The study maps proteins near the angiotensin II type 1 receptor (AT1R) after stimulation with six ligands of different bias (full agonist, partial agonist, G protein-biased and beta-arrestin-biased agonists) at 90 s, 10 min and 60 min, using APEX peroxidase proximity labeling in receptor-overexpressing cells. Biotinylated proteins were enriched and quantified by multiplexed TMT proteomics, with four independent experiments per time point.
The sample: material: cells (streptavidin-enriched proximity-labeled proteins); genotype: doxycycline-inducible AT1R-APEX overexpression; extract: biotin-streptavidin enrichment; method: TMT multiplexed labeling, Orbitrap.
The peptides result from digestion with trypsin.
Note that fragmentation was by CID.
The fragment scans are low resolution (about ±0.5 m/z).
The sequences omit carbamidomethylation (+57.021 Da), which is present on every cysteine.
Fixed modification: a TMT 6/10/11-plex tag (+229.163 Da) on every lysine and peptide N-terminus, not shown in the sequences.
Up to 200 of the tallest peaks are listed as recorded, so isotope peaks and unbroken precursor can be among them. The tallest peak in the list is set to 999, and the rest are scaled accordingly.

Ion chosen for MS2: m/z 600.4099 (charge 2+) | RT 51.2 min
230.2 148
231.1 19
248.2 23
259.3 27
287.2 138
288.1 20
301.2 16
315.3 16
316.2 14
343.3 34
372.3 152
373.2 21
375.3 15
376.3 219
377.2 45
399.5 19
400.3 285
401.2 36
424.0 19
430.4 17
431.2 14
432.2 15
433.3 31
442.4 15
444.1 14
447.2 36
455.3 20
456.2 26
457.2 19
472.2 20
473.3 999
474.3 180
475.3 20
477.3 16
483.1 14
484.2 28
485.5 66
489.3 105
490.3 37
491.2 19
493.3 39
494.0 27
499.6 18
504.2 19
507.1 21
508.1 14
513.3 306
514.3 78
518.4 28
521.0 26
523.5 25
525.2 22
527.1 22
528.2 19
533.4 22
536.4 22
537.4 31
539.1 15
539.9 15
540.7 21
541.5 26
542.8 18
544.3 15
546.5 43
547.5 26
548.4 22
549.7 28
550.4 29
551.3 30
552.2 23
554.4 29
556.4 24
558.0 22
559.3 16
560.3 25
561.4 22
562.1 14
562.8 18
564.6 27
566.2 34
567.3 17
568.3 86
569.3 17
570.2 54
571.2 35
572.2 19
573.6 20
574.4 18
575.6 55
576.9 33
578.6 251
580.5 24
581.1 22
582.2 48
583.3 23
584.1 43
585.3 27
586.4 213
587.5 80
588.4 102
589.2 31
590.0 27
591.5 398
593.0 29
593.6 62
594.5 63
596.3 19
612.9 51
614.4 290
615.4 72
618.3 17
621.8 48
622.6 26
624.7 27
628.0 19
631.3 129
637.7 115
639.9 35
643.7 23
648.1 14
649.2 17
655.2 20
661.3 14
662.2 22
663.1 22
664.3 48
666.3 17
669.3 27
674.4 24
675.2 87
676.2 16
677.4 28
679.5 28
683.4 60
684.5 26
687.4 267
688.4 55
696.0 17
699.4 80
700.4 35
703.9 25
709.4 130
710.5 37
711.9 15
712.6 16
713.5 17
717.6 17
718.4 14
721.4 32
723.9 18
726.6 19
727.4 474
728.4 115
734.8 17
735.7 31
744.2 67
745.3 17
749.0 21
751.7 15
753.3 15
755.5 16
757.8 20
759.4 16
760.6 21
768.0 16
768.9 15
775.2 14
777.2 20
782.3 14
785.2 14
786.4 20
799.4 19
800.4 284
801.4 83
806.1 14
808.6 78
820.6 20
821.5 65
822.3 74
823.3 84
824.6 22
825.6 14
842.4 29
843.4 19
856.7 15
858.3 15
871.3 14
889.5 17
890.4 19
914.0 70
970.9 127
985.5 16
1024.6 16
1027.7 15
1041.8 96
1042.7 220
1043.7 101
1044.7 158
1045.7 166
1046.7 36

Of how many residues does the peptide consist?
The peptide is 7 residues long.

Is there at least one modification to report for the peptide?
None.

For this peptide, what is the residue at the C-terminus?
Residue: lysine (K).

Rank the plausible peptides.
GILTLPK
Estimated confidence: 0.99

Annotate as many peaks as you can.
473.3 y2, 727.4 b5, 591.5 parent-H2O^2+, 513.3 b3, 614.4 b4, 400.3 b2, 800.4 y5, 687.4 y4, 376.3 y1, 586.4 y3, 474.3 y2 13C, 372.3 a2, 287.2 b1, 709.4 b5-H2O, 728.4 b5 13C, 568.3 y3-H2O, 801.4 y5 13C, 699.4 a5, 587.5 y3 13C, 514.3 b3 13C, 615.4 b4 13C, 688.4 y4 13C, 377.2 y1 13C, 710.5 b5-H2O 13C, 401.2 b2 13C, 824.6 b6, 455.3 y2-H2O, 569.3 y3-H2O 13C, 825.6 b6 13C